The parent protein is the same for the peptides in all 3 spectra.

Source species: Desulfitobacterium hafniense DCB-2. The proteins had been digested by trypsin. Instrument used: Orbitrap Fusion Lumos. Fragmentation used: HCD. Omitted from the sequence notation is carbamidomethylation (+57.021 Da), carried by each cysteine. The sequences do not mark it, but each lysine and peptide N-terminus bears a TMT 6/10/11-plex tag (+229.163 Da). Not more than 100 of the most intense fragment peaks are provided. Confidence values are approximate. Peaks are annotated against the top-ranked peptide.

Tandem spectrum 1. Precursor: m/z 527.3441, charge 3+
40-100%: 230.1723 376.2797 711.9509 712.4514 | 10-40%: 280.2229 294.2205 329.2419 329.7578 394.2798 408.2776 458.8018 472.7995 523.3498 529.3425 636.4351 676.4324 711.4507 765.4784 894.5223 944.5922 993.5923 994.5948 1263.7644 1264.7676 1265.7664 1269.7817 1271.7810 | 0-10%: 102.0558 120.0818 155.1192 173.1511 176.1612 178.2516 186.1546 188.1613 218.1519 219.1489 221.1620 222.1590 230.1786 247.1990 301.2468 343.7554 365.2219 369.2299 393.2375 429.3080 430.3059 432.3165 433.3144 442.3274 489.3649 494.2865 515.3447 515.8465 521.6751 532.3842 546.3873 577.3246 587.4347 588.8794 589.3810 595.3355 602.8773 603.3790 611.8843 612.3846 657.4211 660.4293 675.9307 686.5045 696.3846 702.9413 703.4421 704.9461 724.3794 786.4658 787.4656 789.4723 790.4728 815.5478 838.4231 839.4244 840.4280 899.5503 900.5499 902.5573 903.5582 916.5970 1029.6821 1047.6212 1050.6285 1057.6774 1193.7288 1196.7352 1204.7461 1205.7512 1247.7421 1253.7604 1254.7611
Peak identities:
* 376.2797 = y1
* 523.3498 = y2
* 636.4351 = y3
* 765.4784 = y4
* 894.5223 = y5
* 993.5923 = y6
* 587.4347 = b1
* 294.2205 = b1^2+
* 686.5045 = b2
* 343.7554 = b2^2+
* 815.5478 = b3
* 408.2776 = b3^2+
* 944.5922 = b4
* 472.7995 = b4^2+
* 1057.6774 = b5
* 529.3425 = b5^2+
* 1204.7461 = b6
* 602.8773 = b6^2+
* 916.5970 = a4
* 1029.6821 = a5
* 102.0558 = immonium E
* 120.0818 = immonium F
* 230.1723 = cleaved tag
* 603.3790 = b6^2+ isotope
* 994.5948 = y6 isotope
* 1205.7512 = b6 isotope
Call: KVEELFK
Chance of being right: 99%
Runners-up: none close

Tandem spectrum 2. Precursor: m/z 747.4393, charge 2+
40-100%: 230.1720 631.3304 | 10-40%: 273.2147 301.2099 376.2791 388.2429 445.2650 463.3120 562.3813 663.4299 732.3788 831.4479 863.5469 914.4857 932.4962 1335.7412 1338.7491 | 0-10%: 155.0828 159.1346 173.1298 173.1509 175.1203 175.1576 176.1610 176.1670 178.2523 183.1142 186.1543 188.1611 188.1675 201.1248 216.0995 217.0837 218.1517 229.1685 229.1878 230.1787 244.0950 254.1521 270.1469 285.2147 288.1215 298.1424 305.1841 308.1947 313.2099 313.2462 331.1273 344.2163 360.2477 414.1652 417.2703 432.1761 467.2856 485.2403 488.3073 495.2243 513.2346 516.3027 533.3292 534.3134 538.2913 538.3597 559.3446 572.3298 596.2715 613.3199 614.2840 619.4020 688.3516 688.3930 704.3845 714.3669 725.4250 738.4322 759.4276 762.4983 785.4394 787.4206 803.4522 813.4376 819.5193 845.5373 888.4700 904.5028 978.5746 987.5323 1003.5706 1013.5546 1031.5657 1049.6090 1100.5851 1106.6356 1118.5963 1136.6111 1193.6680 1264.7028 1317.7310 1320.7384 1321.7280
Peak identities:
* 376.2791 = y1
* 463.3120 = y2
* 562.3813 = y3
* 663.4299 = y4
* 762.4983 = y5
* 863.5469 = y6
* 978.5746 = y7
* 1049.6090 = y8
* 1106.6356 = y9
* 1193.6680 = y10
* 301.2099 = b1
* 388.2429 = b2
* 445.2650 = b3
* 516.3027 = b4
* 631.3304 = b5
* 732.3788 = b6
* 831.4479 = b7
* 932.4962 = b8
* 1031.5657 = b9
* 1118.5963 = b10
* 845.5373 = y6-18
* 613.3199 = b5-18
* 714.3669 = b6-18
* 813.4376 = b7-18
* 914.4857 = b8-18
* 1013.5546 = b9-18
* 1100.5851 = b10-18
* 273.2147 = a1
* 360.2477 = a2
* 417.2703 = a3
* 488.3073 = a4
* 704.3845 = a6
* 803.4522 = a7
* 904.5028 = a8
* 1003.5706 = a9
* 738.4322 = parent-18^2+
* 173.1298 = TV-28 internal
* 183.1142 = TV-18 internal
* 201.1248 = TV internal
* 216.0995 = SGA internal
* 217.0837 = DT internal
* 244.0950 = GAD internal
* 288.1215 = ADT internal
* 331.1273 = SGAD internal
* 230.1720 = cleaved tag
Call: ASGADTVTVSK
Chance of being right: 99%
Runners-up: none close

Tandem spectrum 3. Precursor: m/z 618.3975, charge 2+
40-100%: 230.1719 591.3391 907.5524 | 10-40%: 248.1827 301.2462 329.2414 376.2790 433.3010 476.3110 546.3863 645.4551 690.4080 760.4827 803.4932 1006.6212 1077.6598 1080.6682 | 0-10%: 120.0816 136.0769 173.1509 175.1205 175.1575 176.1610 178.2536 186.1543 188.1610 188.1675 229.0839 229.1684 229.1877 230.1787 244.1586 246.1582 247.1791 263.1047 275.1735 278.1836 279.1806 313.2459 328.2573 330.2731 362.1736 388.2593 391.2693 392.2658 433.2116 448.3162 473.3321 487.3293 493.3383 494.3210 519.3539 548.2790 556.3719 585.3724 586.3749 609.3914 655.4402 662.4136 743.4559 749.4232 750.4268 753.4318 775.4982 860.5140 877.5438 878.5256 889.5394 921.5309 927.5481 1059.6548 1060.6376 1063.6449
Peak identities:
* 376.2790 = y1
* 433.3010 = y2
* 546.3863 = y3
* 645.4551 = y4
* 760.4827 = y5
* 907.5524 = y6
* 329.2414 = b1
* 476.3110 = b2
* 591.3391 = b3
* 690.4080 = b4
* 803.4932 = b5
* 860.5140 = b6
* 743.4559 = y5-17
* 889.5394 = y6-18
* 301.2462 = a1
* 448.3162 = a2
* 662.4136 = a4
* 775.4982 = a5
* 609.3914 = parent-18^2+
* 263.1047 = FD internal
* 362.1736 = FDV internal
* 120.0816 = immonium F
* 230.1719 = cleaved tag
Call: VFDVLGK
Chance of being right: 99%
Runners-up: none close

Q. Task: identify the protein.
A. Helicase domain protein (Dhaf_0637, B8FV56).

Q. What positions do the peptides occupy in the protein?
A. KVEELFK (542-548), VFDVLGK (636-642), ASGADTVTVSK (1095-1105).

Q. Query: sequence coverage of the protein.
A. 25 of 1168 residues; coverage 2%.